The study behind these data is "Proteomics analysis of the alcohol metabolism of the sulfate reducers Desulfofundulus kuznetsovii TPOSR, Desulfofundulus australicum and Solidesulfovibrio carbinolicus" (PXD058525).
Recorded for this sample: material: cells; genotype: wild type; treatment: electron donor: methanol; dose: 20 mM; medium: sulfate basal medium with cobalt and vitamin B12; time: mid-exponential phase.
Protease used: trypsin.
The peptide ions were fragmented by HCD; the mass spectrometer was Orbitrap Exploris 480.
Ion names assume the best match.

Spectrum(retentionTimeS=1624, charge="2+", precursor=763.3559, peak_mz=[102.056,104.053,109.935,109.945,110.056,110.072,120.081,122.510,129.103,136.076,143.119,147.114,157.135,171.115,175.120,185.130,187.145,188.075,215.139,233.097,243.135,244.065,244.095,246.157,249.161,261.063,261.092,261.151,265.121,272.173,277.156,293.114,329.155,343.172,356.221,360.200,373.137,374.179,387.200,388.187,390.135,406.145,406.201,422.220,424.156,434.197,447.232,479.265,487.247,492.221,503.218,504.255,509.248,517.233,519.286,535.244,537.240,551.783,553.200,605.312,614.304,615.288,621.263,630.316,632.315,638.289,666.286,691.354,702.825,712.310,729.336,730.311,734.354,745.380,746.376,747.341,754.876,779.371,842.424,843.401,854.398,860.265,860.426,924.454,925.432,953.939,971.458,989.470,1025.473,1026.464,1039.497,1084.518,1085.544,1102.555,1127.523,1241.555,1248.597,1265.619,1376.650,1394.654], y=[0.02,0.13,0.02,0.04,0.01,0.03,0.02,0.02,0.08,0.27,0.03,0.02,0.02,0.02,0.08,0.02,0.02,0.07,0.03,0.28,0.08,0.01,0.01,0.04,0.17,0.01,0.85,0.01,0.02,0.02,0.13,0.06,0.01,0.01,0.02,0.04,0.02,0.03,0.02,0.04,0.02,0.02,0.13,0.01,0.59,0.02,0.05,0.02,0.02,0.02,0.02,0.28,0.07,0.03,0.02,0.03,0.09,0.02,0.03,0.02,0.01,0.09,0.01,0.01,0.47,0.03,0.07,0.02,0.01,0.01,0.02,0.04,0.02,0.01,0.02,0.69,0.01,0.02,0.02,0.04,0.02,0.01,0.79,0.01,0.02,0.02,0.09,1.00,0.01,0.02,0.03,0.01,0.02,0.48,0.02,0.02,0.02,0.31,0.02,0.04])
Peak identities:
mz,ion
175.120,y1
246.157,y2
360.200,y3
447.232,y4
504.255,y5
632.315,y6
747.341,y7
374.179,y7 2+
860.426,y8
989.470,y9
1102.555,y10
551.783,y10 2+
1265.619,y11
1394.654,y12
261.092,b2
424.156,b3
537.240,b4
666.286,b5
779.371,b6
343.172,y3-NH3
614.304,y6-H2O
615.288,y6-NH3
729.336,y7-H2O
730.311,y7-NH3
842.424,y8-H2O
843.401,y8-NH3
971.458,y9-H2O
1248.597,y11-NH3
1376.650,y12-H2O
406.145,b3-H2O
233.097,a2
509.248,a4
638.289,a5
215.139,LE-CO internal
243.135,LE internal
244.095,DQ internal
249.161,YL-CO internal
265.121,EY-CO internal
277.156,YL internal
293.114,EY internal
356.221,LEL internal
388.187,EYL-H2O internal
406.201,EYL internal
519.286,YLEL internal
535.244,EYLE internal
102.056,immonium E
104.053,immonium M
136.076,immonium Y
Proposed peptide: MEYLELDQGSNAR (secure)
Chemical formula: C63H100N18O24S | Calculated monoisotopic mass: 1524.6879 Da | Explained intensity: 88% | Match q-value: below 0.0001 | Protein match: Cell division protein FtsZ (ftsZ, A0A4P6HLA6) | Protein positions: 1-13 | Neutral mass: 1524.697 Da | Order not fixed by the main ion series: none